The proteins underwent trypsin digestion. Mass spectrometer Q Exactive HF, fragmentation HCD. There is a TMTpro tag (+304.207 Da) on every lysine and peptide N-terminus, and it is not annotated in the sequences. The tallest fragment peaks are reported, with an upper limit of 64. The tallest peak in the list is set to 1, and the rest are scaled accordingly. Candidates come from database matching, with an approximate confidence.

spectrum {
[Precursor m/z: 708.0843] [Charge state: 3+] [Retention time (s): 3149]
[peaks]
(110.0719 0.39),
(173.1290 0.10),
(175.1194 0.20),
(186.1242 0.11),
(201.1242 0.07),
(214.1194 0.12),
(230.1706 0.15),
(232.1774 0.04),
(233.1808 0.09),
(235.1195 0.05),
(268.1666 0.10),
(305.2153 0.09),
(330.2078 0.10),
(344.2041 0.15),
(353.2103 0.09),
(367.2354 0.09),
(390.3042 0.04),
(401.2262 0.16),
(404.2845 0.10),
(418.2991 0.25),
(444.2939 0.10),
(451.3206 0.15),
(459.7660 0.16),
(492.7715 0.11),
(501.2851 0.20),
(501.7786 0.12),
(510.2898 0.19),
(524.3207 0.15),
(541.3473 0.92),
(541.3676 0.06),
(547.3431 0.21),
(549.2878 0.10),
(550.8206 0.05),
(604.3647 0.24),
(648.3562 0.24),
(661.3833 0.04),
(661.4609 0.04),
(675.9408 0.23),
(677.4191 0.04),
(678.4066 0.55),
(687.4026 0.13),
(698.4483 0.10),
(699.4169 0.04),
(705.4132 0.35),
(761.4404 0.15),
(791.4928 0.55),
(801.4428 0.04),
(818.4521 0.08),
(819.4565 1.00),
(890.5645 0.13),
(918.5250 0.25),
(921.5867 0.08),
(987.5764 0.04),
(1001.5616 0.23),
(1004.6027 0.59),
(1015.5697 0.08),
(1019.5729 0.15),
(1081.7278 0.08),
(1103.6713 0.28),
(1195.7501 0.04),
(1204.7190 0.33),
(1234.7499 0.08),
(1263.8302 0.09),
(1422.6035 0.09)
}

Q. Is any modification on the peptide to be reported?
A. No reportable modification.

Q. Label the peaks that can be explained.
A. 819.46 = b5; 541.35 = y5; 1004.60 = y9; 791.49 = y7; 678.41 = y6; 110.07 = immonium H; 705.41 = b4; 1204.72 = y11; 1103.67 = y10; 418.30 = b1; 918.53 = b6; 604.36 = b3; 1001.56 = b7-H2O; 547.34 = b2; 175.12 = y1; 1019.57 = b7; 524.32 = y5-NH3; 890.56 = y8; 687.40 = b4-H2O; 214.12 = int NV; 186.12 = int NV-CO; 173.13 = int VT-CO; 444.29 = y4; 268.17 = int PGI; 305.22 = tag ion; 367.24 = int PGIV; 201.12 = int VT; 235.12 = int HP; 801.44 = b5-H2O; 661.38 = y6-NH3; 987.58 = y9-NH3; 677.42 = a4; 390.30 = a1

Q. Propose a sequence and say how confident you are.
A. LEGTNVTVNVLHPGIVR
Certainty: very strong

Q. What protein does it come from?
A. Retinol dehydrogenase 14 (Rdh14, Q9ERI6), residues 233 to 249.